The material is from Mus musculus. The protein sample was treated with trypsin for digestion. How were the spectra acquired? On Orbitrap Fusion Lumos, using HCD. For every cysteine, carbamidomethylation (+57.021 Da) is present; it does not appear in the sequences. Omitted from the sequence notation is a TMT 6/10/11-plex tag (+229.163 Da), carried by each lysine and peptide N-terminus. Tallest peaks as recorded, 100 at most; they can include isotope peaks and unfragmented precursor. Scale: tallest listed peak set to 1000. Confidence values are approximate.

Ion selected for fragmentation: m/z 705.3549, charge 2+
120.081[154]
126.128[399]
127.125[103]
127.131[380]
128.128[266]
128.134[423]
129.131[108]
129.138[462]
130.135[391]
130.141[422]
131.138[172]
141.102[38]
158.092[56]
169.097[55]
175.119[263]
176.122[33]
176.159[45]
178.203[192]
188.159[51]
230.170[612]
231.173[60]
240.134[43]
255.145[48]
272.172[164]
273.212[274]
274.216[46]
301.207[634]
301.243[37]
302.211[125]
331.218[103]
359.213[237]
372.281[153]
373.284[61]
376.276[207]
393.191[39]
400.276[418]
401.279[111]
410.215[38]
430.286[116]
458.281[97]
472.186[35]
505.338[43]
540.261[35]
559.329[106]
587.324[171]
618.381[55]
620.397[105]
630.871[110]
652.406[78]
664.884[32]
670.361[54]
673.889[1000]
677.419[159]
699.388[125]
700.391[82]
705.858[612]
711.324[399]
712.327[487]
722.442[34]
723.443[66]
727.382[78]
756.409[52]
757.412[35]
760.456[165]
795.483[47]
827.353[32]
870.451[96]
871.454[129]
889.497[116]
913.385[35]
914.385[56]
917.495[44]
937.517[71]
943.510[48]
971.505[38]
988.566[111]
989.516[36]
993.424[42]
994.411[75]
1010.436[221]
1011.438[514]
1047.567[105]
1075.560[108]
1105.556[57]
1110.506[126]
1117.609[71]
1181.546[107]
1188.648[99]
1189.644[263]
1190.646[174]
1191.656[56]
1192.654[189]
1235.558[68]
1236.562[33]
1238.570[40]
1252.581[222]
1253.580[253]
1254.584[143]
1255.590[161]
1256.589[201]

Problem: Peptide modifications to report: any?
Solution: None to report.

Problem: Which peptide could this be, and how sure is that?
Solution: AVPSDGNFSMR
Chance of being right: 99%

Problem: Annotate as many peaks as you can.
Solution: 120.081 is imm F; 126.128 is tag reporter; 127.125 is tag reporter; 127.131 is tag reporter; 128.128 is tag reporter; 128.134 is tag reporter; 129.131 is tag reporter; 129.138 is tag reporter; 130.135 is tag reporter; 130.141 is tag reporter; 131.138 is tag reporter; 158.092 is y1-NH3; 175.119 is y1; 176.122 is y1 M+1; 230.170 is tag ion; 231.173 is tag ion M+1; 273.212 is a1; 274.216 is a1 M+1; 301.207 is b1; 302.211 is b1 M+1; 372.281 is a2; 373.284 is a2 M+1; 393.191 is y3; 400.276 is b2; 401.279 is b2 M+1; 540.261 is y4; 699.388 is b5; 700.391 is b5 M+1; 711.324 is y6; 756.409 is b6; 757.412 is b6 M+1; 870.451 is b7; 913.385 is y8; 1010.436 is y9